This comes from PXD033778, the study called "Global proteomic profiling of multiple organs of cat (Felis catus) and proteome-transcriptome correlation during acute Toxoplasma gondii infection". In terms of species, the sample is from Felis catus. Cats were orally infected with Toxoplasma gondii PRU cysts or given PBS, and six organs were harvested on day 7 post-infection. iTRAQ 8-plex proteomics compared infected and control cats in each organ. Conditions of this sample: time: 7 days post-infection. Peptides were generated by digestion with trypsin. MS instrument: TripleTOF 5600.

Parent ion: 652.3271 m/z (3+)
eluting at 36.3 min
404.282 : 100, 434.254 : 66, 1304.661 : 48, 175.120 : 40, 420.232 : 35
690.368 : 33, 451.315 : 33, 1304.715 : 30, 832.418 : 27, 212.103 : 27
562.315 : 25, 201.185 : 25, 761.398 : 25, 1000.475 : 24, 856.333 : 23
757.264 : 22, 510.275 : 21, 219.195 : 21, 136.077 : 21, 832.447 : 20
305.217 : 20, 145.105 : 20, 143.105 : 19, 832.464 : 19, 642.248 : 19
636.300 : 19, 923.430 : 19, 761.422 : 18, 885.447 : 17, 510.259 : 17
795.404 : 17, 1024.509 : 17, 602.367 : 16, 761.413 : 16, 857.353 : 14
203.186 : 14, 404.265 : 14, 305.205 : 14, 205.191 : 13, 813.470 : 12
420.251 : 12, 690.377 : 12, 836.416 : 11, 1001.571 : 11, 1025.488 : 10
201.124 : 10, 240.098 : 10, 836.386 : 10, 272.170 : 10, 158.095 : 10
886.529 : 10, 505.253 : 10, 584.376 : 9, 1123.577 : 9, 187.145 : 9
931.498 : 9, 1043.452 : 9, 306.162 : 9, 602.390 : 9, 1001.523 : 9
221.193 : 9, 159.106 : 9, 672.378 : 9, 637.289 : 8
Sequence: (+304.21)-EQQAAVTSSIMQAMR - very likely
Modified residues: an iTRAQ 8-plex tag on the N-terminus
Precursor error: -16.6 ppm
Cleavages seen: 12 of 14
Protein match: Enhancer of mRNA-decapping protein 4 (EDC4, A0ABI7W8D3)
Position in protein: 1275-1289
Measured neutral mass: 1953.959 Da
Residues the ladder does not order: S9-I10, Q12-A13
Fragment annotation: 158.095 y1-NH3; 175.120 y1; 306.162 y2; 434.254 b1; 505.253 y4; 562.315 b2; 636.300 y5; 690.377 b3; 761.413 b4; 832.447 b5; 836.416 y7; 923.430 y8; 931.498 b6; 1024.509 y9; 1123.577 y10